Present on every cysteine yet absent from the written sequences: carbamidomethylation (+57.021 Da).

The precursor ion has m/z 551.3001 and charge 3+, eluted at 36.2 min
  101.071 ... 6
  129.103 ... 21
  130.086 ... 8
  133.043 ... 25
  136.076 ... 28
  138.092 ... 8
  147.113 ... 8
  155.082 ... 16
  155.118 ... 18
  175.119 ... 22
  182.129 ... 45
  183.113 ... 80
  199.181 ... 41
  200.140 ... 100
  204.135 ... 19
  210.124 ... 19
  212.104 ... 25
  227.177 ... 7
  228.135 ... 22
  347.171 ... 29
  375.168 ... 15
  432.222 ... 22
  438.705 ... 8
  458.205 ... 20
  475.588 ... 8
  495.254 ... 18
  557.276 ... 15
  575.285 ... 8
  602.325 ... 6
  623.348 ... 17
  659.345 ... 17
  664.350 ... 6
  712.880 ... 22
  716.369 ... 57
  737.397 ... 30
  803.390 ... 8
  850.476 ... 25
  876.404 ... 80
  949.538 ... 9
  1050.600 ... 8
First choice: QVPGGYTVINKYQGK
Match probability: 0.99
Lower-ranked matches: none in contention
Formula: C75H118N20O22 | Calculated mass: 1650.8730 Da | Error: +3.3 ppm | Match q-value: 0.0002 | Observed mass: 1650.878 Da | Order not shown by the fragments: Q1-V2, G4-Y6, Y12-Q13
Fragment ions:
- a2, 200.14
- b13-NH3++, 716.37
- y6, 737.40
- imm Y, 136.08
- PGG internal, 212.10
- y7, 850.48
- y13++, 712.88
- b2, 228.14
- y1-H2O, 129.10
- y2, 204.14
- b2-H2O, 210.12
- y4, 495.25
- y5, 623.35
- PG internal, 155.08
- PGGY internal, 375.17
- y8, 949.54
- PGGYTV internal, 575.29
- y9, 1050.60
- y1, 147.11
- y13+++, 475.59
- y1-NH3, 130.09
- a1, 101.07
- y12++, 664.35
Looks chimeric with: LLCGGGIAADR (2+), giving y1 175.12, b2 227.18, y4 432.22, y6 602.33, y7 659.35, y9 876.40

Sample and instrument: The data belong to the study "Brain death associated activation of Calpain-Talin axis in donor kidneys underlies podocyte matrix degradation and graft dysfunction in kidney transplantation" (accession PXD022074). Sample origin: Homo sapiens. The sample: run type: fraction series; material: kidney cortex biopsy, pooled; fraction: gel slice 13. The enzyme used for digestion was trypsin. Analysis was carried out on Q Exactive HF.